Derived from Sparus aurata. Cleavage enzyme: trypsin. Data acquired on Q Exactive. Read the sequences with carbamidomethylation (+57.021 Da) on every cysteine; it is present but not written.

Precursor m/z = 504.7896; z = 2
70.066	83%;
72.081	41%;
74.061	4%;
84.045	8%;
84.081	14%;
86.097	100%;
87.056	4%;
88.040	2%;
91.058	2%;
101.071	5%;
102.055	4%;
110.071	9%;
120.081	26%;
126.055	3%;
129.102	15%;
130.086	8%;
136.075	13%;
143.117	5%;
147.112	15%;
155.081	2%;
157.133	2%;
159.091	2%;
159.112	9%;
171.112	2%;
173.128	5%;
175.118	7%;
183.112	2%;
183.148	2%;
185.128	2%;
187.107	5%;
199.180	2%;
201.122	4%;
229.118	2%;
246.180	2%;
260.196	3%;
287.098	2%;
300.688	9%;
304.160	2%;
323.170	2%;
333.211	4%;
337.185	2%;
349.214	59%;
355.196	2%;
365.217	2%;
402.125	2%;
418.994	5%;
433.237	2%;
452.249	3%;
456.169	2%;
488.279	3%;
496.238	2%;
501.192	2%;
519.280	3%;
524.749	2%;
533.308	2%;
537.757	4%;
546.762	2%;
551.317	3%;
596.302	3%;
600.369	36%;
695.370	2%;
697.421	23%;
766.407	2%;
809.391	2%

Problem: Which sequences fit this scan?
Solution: [-17.0265]-QSLPPGLSVK [high, 99%]

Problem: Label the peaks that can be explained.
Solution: [(70.066, "immonium P"), (72.081, "immonium V"), (84.045, "a(1)"), (84.081, "immonium K-NH3"), (86.097, "immonium L/I"), (101.071, "immonium Q"), (129.102, "y(1)-H2O"), (130.086, "y(1)-NH3"), (143.117, "GL-CO internal"), (147.112, "y(1)"), (155.081, "PG internal"), (159.112, "SV-CO internal"), (171.112, "GL internal"), (173.128, "SL-CO internal"), (183.112, "SL-H2O internal"), (187.107, "SV internal"), (201.122, "SL internal"), (246.180, "y(2)"), (300.688, "y(6)++"), (333.211, "y(3)"), (349.214, "y(7)++"), (355.196, "PGLS internal"), (365.217, "LPPG internal"), (452.249, "PPGLS internal"), (551.317, "PPGLSV internal"), (600.369, "y(6)"), (697.421, "y(7)")]

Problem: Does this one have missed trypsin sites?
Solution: No missed sites.